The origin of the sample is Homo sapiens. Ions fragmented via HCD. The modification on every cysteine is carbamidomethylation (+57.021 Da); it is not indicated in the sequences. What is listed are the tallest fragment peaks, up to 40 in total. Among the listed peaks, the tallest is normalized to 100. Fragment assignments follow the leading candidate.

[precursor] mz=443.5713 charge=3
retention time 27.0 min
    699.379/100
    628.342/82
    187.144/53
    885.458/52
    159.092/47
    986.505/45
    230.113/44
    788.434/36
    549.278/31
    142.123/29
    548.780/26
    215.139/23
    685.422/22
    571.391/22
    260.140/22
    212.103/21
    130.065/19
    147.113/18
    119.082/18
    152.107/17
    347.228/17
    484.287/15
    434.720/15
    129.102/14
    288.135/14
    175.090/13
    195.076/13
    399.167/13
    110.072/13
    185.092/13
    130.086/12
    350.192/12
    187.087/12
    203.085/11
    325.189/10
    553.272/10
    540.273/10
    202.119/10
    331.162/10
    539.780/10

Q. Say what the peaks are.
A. y1 +K (147.11); y3 +SL (347.23); y4 +H (484.29); y6 +GS (628.34); y7 +A (699.38); y7++ (350.19); y8 +W (885.46); y9 +T (986.51); b2 +LT (215.14); y1-H2O (129.10); y1-NH3 (130.09); y8-NH3++ (434.72); y10-H2O++ (548.78); y10-NH3++ (549.28); b3-H2O (325.19); a2 (187.14); int. TQ-CO (202.12); int. TQ-H2O (212.10); int. TQ (230.11); int. TW-CO (260.14); int. TW (288.14); int. TQT (331.16); imm H (110.07); imm W (159.09)

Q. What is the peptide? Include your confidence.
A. LTQTWAGSHSLK (prob. 99%)